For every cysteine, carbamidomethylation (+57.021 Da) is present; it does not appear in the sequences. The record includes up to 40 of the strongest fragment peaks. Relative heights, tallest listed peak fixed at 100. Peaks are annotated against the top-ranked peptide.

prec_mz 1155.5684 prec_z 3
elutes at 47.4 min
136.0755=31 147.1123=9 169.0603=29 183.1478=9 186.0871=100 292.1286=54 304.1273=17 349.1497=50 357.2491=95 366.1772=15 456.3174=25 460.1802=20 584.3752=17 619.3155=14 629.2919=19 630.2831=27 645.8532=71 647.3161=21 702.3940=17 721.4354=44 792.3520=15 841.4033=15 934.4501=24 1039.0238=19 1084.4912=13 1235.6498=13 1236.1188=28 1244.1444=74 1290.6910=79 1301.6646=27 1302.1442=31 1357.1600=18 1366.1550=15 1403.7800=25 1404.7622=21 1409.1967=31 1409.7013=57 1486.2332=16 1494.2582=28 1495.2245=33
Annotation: 136.0755 imm Y, 147.1123 y1, 169.0603 b2-NH3, 186.0871 b2, 292.1286 int QY, 349.1497 b3, 357.2491 y3, 456.3174 y4, 460.1802 b4-NH3, 584.3752 y5, 619.3155 a6, 630.2831 b6-NH3, 645.8532 y11++, 647.3161 b6, 702.3940 y12++, 721.4354 y6, 1244.1444 y22++, 1290.6910 y11, 1357.1600 y24-NH3++, 1403.7800 y12, 1409.1967 y25++, 1409.7013 y25++ 13C, 1494.2582 y27++
Possible peptides: {"GQYQGLSQDPNSLSNLDQDLPNNMIHQVPIK at M+1": 0.90}
PTMs: none | Monoisotopic mass: 3462.6838 Da | Share of listed intensity explained: 74% | Protein match: UDP-glucose:glycoprotein glucosyltransferase 1 (UGGT1, Q9NYU2) | Residues: 1436-1466

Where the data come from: Sample species: Homo sapiens. The proteins had been digested by trypsin. Tandem mass spectra were obtained by HCD.